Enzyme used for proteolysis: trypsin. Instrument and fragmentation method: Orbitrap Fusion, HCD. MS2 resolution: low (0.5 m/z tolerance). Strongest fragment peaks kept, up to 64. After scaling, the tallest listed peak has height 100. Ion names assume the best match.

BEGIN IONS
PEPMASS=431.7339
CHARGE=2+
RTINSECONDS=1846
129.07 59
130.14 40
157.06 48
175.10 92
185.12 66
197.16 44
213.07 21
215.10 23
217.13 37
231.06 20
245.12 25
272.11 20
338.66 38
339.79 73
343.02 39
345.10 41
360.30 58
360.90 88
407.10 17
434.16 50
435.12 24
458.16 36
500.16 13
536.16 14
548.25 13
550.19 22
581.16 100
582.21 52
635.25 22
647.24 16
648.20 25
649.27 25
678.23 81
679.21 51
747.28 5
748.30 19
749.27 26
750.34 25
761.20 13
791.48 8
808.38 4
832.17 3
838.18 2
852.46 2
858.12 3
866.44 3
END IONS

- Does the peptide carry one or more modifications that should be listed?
  No.

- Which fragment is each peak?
  175.10,y1+ +R
434.16,y3+ +MQ
581.16,y4+ +F
678.23,y5+ +P
339.79,y5++
749.27,y6+ +A
185.12,b2+ +LA
157.06,a2+ or y1-H2O+

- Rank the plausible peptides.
  LAPFMQR, highly likely

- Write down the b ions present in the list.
  b2.